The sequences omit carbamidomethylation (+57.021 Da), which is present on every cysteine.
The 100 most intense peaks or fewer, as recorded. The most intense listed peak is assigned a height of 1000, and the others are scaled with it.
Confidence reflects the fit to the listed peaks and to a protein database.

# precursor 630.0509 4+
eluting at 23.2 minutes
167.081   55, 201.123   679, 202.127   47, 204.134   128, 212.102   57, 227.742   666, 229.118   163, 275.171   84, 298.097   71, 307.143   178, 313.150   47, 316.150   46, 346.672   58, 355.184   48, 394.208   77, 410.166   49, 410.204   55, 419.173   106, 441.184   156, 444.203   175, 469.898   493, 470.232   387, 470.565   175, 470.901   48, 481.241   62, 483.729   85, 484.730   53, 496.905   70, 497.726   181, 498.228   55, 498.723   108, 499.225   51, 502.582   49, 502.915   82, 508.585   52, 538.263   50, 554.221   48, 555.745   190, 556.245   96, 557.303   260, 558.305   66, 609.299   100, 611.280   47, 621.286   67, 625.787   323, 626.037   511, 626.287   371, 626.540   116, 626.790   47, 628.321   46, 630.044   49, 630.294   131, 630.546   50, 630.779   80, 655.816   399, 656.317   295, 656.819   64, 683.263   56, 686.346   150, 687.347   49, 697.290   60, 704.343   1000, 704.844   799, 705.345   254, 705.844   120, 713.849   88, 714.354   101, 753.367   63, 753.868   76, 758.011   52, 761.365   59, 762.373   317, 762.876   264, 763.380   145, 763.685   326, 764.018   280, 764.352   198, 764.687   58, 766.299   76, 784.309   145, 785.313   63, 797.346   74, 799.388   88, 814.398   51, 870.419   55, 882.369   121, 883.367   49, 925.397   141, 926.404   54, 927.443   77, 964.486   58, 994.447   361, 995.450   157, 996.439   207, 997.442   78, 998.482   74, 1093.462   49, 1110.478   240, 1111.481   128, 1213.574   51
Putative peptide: TEGHEETPLPPAQSQTQEGGPAAGK
Reliability: 0.99
Other possibilities: -
Formula: C105H165N31O41
Precursor mass error: -1.4 ppm
Bond coverage: 11 of 24
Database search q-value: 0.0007
Peak annotations: 204.134 is y2, 212.102 is int. GGP, 275.171 is y3, 394.208 is int. PPAQ, 441.184 is b8^2+, 481.241 is int. PPAQS, 497.726 is b9^2+, 498.228 is b9^2+ isotope, 554.221 is b5, 557.303 is y7, 558.305 is y7 isotope, 609.299 is int. PPAQSQ, 683.263 is b6, 686.346 is y8, 687.347 is y8 isotope, 713.849 is y15^2+, 714.354 is y15^2+ isotope, 753.367 is y16-18^2+, 753.868 is y16-17^2+, 762.373 is y16^2+, 762.876 is y16^2+ isotope, 763.380 is y16^2+ 2nd isotope, 766.299 is b7-18, 784.309 is b7, 785.313 is b7 isotope, 814.398 is y9, 994.447 is b9, 995.450 is b9 isotope

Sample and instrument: Proteins were proteolysed with trypsin. The fragmentation method was HCD.